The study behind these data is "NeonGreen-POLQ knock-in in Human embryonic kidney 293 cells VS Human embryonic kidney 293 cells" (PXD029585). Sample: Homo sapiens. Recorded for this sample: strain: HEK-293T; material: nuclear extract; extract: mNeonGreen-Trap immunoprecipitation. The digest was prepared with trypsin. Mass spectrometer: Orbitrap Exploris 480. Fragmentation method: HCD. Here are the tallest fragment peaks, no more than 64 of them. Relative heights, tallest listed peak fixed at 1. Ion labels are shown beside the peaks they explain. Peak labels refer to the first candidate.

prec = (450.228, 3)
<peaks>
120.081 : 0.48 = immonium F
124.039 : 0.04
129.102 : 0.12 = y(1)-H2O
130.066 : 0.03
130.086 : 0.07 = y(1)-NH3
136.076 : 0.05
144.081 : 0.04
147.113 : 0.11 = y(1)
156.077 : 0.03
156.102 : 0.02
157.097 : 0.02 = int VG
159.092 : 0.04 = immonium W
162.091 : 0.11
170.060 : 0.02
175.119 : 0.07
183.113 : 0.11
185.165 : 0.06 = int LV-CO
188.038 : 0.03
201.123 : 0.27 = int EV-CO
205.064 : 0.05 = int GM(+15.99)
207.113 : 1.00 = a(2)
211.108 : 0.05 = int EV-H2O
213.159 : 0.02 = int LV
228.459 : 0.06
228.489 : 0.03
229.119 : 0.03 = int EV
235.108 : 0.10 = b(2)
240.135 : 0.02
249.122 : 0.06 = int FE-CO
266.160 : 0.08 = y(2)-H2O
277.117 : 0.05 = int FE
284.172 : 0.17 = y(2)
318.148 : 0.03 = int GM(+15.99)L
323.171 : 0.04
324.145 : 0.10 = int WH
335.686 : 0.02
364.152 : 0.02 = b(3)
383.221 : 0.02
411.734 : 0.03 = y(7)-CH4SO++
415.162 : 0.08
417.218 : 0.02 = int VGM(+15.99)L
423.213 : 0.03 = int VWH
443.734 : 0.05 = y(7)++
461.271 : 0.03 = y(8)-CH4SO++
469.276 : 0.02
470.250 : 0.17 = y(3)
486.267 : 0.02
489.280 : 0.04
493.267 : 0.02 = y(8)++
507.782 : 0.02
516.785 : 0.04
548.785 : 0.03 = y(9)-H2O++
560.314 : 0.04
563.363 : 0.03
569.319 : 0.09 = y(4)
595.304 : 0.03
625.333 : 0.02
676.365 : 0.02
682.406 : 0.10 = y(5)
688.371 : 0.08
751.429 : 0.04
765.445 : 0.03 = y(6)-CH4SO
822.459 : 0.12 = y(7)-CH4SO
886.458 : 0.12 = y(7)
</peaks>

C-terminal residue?
Lysine, symbol K.

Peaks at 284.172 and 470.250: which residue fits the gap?
The separation is 186.078, consistent with tryptophan (W) at residue mass 186.079.

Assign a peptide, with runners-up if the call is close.
SFEVGM(+15.99)LVWHK (almost certain, 99%)

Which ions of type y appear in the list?
y1, y2, y3, y4, y5, y7 and y8.